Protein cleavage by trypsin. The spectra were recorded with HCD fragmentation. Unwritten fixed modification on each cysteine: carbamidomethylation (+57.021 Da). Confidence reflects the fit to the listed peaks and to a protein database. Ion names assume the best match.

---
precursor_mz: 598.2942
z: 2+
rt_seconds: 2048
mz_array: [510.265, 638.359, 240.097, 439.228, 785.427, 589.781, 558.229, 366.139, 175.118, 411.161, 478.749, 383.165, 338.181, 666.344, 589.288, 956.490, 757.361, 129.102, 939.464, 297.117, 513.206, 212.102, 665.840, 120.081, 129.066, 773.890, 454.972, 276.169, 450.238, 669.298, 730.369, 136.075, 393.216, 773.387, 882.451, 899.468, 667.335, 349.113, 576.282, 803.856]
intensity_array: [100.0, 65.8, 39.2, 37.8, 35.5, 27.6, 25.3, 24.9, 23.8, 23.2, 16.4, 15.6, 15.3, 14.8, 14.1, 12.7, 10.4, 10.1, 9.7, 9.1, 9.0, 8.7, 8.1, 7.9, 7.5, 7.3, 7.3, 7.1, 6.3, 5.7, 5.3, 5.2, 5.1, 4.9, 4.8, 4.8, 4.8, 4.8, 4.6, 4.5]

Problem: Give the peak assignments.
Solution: 175.118 = y1; 338.181 = y2; 439.228 = y3; 510.265 = y4; 638.359 = y5; 785.427 = y6; 393.216 = y6++; 899.468 = y7; 450.238 = y7++; 956.490 = y8; 478.749 = y8++; 240.097 = b2; 297.117 = b3; 411.161 = b4; 558.229 = b5; 757.361 = b7; 882.451 = y7-NH3; 939.464 = y8-NH3; 669.298 = b6-NH3; 212.102 = a2; 383.165 = a4; 589.288 = precursor-H2O++; 589.781 = precursor-NH3++; 276.169 = int(FK); 120.081 = Imm-F; 136.075 = Imm-Y

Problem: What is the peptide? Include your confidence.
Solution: [Gln->pyro-Glu]-QQGNFKATYR
Posterior probability: 0.99

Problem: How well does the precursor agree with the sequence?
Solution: The m/z calculates to 598.2964, so the error is -3.6 ppm.

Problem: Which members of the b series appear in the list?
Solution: b2, b3, b4, b5 and b7.

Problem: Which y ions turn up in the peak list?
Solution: y1, y2, y3, y4, y5, y6, y7 and y8.

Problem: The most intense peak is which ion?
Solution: The signal at m/z 510.265 is annotated y4: the last 4 residues (ATYR), charge 1+.